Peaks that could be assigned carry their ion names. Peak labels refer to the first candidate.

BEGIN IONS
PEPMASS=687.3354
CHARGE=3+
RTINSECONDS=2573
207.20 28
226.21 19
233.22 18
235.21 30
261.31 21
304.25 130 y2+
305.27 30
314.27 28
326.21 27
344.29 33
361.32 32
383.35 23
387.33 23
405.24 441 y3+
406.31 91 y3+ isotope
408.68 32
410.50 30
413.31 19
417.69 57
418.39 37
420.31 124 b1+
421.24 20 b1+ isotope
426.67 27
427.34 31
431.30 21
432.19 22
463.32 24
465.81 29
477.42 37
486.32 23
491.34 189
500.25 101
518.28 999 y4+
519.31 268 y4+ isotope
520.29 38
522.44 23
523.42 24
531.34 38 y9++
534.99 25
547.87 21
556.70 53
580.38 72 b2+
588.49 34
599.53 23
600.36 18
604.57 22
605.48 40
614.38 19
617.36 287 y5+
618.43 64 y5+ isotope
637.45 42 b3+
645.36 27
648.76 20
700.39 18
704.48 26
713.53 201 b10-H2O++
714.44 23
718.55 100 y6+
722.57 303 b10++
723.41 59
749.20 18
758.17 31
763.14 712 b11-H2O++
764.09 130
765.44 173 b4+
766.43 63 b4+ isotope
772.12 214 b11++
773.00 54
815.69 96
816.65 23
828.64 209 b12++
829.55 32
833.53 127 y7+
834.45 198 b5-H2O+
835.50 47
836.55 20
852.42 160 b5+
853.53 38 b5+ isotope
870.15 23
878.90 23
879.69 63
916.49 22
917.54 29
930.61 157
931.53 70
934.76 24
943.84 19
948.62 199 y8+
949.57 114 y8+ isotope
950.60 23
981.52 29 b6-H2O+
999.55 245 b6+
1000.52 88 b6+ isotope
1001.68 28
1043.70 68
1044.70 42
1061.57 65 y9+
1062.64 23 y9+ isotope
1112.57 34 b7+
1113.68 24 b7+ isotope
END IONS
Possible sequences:
- (itraq8)-DC(cam)GQSFLDDTVITER: firm, 99%
Precursor mass error: +0.4 ppm | Share of listed intensity explained: 70% | Cleavages seen: 13 of 14 | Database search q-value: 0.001 | Protein: Paternally-expressed gene 3 protein (Peg3, A0A8I5Y6D0) | Position in protein: 1410-1424 | Measured neutral mass: 2058.984 Da | Order not fixed by the main ion series: E14-R15

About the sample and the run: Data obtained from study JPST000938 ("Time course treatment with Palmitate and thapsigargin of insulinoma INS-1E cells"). Species sampled: Rattus rattus. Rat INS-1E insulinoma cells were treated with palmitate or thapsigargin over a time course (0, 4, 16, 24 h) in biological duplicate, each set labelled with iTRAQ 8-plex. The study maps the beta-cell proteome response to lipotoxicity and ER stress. Experimental condition: material: INS-1E insulinoma cells; strain: INS-1E. Enzyme used for proteolysis: trypsin. These are CID spectra acquired on LTQ Orbitrap Velos. Fragment masses are of low resolution, good to about 0.5 m/z.